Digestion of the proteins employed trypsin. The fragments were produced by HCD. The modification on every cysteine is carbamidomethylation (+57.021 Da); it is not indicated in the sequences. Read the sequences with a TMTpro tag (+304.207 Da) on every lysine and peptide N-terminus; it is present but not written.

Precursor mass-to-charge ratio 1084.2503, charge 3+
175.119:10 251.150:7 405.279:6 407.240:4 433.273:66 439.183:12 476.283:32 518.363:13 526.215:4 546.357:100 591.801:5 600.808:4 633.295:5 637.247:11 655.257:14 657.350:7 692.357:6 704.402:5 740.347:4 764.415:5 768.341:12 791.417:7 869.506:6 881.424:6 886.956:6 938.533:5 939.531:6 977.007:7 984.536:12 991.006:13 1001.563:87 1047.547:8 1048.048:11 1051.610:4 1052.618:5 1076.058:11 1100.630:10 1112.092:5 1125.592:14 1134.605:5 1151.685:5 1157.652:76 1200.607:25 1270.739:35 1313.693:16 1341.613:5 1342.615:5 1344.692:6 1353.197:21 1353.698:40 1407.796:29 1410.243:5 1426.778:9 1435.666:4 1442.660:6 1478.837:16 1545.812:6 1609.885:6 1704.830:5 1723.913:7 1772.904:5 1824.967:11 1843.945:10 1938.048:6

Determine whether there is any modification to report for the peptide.
No modifications to list.

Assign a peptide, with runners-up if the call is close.
QIPPEDSEIITNMAHLGVPIVTDSTLR
Match probability: 0.99

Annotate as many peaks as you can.
175.119 (y1); 251.150 (internal-HL); 405.279 (a1); 407.240 (internal-HLGV); 433.273 (b1); 439.183 (internal-PPED); 476.283 (y4); 518.363 (a2); 526.215 (internal-PPEDS); 546.357 (b2); 655.257 (internal-PPEDSE); 692.357 (y6); 704.402 (y13^2+); 869.506 (b5); 984.536 (b6); 991.006 (b15^2+); 1001.563 (y9); 1047.547 (b16^2+); 1048.048 (b16^2+ M+1); 1076.058 (b17^2+); 1100.630 (y10); 1125.592 (b18^2+); 1157.652 (y11); 1200.607 (b8); 1270.739 (y12); 1313.693 (b9); 1344.692 (y25-NH3^2+); 1353.197 (y25^2+); 1353.698 (y25^2+ M+1); 1407.796 (y13); 1426.778 (b10); 1478.837 (y14); 1609.885 (y15); 1723.913 (y16); 1772.904 (b13); 1824.967 (y17); 1843.945 (b14); 1938.048 (y18)